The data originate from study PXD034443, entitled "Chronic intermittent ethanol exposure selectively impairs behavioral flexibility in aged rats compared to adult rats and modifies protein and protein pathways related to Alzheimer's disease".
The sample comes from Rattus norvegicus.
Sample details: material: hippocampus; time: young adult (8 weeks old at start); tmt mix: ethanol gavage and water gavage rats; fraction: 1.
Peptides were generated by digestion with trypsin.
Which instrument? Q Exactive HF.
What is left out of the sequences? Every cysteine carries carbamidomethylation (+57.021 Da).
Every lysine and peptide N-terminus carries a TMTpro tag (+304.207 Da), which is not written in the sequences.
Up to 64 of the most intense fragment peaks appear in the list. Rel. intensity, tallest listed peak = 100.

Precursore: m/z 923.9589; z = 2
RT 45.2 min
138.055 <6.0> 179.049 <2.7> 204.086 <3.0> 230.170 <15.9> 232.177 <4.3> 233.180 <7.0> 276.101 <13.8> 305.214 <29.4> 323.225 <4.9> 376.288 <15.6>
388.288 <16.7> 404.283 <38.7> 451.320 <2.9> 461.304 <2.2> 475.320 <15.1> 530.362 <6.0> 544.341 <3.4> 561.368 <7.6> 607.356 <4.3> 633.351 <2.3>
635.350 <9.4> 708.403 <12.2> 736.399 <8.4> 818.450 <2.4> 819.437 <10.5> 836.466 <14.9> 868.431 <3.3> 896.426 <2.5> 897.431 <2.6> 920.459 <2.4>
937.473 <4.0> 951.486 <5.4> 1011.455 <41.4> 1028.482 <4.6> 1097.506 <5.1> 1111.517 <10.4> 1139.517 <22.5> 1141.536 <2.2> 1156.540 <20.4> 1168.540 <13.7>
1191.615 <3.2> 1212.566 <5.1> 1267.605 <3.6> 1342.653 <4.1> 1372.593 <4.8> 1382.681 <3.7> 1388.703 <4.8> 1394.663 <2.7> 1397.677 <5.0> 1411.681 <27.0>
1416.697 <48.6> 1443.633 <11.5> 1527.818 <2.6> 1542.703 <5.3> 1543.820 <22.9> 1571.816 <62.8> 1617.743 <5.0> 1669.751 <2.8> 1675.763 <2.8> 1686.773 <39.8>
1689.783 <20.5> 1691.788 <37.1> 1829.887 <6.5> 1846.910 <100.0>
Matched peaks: y1 = 179.049, y2 = 276.101, cleaved tag = 305.214, a1 = 376.288, b1 = 404.283, b2 = 475.320, a3 = 607.356, b3 = 635.350, y3 = 708.403, b4 = 736.399, y4-H2O = 818.450, y4-NH3 = 819.437, y4 = 836.466, a5 = 868.431, b5 = 896.426, b5 isotope = 897.431, y5 = 951.486, b6 = 1011.455, y6 = 1111.517, b7 = 1139.517, y7 = 1212.566, y8 = 1372.593, y9 = 1443.633, a8 = 1543.820, b8 = 1571.816, prec = 1846.910
Peptide call: VACTCDQKPC
Probability correct: 0.99
Chemical formula: C63[13C]14H129N17[15N]4O24S3
Calculated monoisotopic mass: 1845.9033 Da
Mass error: -0.0 ppm
Explained intensity: 57%
Bond coverage: 9 of 9
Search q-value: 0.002
Protein match: Glutamate decarboxylase 2 (Gad2, Q05683)
Order not shown by the fragments: none